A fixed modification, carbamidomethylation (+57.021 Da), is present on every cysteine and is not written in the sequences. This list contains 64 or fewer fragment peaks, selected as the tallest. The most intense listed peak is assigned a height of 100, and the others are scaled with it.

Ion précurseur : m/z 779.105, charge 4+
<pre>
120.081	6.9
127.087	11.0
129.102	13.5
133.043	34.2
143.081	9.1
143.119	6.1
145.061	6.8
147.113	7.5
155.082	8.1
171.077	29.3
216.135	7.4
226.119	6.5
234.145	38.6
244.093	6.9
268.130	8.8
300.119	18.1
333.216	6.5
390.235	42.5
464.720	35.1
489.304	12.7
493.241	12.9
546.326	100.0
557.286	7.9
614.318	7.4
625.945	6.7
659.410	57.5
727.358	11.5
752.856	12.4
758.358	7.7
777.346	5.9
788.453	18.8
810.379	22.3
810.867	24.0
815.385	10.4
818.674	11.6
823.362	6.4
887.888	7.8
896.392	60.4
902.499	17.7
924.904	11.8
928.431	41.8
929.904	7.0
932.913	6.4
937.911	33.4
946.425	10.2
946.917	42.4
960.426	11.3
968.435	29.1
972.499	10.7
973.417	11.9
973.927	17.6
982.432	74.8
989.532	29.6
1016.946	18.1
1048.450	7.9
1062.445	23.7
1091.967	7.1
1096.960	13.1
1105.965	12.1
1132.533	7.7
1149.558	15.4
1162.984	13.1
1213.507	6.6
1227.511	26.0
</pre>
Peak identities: y1 at 147.113, y2 at 234.145, y3 at 333.216, y4 at 390.235, y5 at 489.304, y6 at 546.326, y7 at 659.410, y8 at 788.453, y9 at 902.499, y10 at 989.532, y11 at 1149.558, b2 at 145.061, b13++ at 752.856, b16++ at 896.392, b17++ at 946.917, b18++ at 982.432, b19++ at 1062.445, b20++ at 1105.965, b21++ at 1162.984, b22++ at 1227.511, b22+++ at 818.674, b27+++ at 960.426, y1-H2O at 129.102, y2-H2O at 216.135, y10-NH3 at 972.499, y11-NH3 at 1132.533, b17-H2O++ at 937.911, b18-NH3++ at 973.927, b20-H2O++ at 1096.960, int. NE at 244.093, immonium C(cam) at 133.043
First choice: SGNCYLDIRPRGDN[Deamidated]GDTACSNEIGVGVSK picked at isotope +1 (probable, 90%)
Matched intensity: 65%
Protein match: Fibrillin-1 (Fbn1, Q61554)

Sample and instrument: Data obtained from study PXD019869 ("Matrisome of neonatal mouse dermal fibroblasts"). Taxonomy: Mus musculus. Experimental condition: material: extracellular matrix deposited by neonatal dermal fibroblasts; genotype: wild type; extract: decellularized matrix, urea solubilized, deglycosylated, Lys-C/trypsin digest. Cleavage enzyme: trypsin. Mass spectrometer used: LTQ Orbitrap Velos.